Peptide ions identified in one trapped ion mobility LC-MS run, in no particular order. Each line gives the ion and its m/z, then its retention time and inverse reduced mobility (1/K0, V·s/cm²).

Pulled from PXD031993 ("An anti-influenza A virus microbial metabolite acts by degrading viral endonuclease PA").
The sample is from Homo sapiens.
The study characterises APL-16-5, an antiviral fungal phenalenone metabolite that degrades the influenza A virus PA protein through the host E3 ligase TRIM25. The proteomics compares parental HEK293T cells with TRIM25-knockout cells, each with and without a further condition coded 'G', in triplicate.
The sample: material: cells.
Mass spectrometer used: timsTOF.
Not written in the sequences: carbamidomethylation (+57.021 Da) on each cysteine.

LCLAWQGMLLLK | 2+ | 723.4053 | 83.6 min | 1.008
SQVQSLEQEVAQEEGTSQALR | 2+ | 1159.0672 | 52.8 min | 1.252
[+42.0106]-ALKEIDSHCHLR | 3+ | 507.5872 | 23.0 min | 0.834
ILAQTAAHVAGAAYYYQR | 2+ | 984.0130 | 40.0 min | 1.228
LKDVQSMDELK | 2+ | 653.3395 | 22.2 min | 0.992
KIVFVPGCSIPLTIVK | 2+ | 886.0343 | 67.6 min | 1.141
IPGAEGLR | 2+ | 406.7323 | 15.7 min | 0.780
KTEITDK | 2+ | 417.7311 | 5.0 min | 0.771
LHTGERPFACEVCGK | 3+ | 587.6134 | 16.6 min | 0.837
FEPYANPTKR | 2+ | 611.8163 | 14.8 min | 0.942
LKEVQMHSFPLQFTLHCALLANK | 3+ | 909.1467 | 63.4 min | 1.045
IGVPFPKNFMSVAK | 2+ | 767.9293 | 75.9 min | 1.069
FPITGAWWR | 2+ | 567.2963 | 68.1 min | 0.880
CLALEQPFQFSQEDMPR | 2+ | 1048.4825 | 68.6 min | 1.211
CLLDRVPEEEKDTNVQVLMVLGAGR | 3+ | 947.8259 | 67.5 min | 1.066
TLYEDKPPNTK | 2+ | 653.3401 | 10.8 min | 0.952
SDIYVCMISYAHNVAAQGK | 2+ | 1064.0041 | 64.3 min | 1.321
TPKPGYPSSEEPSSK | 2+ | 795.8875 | 9.0 min | 1.037
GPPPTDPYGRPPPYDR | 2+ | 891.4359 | 24.0 min | 1.102
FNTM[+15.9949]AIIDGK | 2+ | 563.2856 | 19.0 min | 0.894
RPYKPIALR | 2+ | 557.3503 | 11.7 min | 0.901
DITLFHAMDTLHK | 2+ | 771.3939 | 54.5 min | 1.068
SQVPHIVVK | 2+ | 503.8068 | 19.9 min | 0.870
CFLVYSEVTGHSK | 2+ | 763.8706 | 40.7 min | 1.094
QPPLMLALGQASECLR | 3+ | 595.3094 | 75.4 min | 0.917
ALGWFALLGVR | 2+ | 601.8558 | 86.8 min | 0.927
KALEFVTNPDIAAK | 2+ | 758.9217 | 38.6 min | 1.057
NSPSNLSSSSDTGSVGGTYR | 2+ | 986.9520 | 19.0 min | 1.140